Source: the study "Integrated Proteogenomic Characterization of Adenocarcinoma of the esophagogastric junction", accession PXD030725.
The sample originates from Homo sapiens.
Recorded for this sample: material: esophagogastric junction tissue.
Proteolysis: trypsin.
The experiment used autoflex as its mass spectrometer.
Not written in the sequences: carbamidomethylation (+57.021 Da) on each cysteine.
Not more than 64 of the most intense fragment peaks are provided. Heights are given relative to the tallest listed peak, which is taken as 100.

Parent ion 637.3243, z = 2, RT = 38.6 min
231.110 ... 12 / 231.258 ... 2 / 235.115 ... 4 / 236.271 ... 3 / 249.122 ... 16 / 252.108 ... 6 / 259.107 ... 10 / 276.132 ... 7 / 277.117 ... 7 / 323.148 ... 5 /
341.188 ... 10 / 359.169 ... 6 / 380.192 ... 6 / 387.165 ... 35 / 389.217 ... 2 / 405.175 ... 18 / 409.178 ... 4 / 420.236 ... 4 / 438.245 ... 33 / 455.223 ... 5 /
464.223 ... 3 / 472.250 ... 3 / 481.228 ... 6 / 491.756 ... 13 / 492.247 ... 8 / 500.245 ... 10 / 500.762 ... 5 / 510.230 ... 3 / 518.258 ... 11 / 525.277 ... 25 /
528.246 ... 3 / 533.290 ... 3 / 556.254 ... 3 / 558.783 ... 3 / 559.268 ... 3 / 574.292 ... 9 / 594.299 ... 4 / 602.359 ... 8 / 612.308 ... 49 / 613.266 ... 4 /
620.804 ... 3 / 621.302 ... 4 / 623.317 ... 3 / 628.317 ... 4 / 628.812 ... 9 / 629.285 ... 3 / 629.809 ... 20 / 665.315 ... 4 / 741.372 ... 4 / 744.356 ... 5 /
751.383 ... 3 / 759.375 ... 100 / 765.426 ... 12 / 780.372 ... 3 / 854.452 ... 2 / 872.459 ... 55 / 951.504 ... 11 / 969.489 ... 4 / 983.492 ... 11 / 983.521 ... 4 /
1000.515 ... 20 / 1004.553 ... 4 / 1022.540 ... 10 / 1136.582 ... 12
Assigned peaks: b2 (252.108), b3 (323.148), b8-H2O++ (455.223), b8++ (464.223), y6 (602.359), p-H2O++ (628.317), p-NH3++ (628.812), y7 (765.426), y8 (951.504), y9 (1022.540), y10 (1136.582)
Sequence: HNAWYAALATR - fairly confident
Precursor mass error: -1.8 ppm
Cleavages seen: 6 of 10
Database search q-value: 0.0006
Source protein: Probable D-lactate dehydrogenase, mitochondrial (LDHD, Q86WU2)
Protein's organism: Homo sapiens
Order taken from the database: A6-L8, A9-R11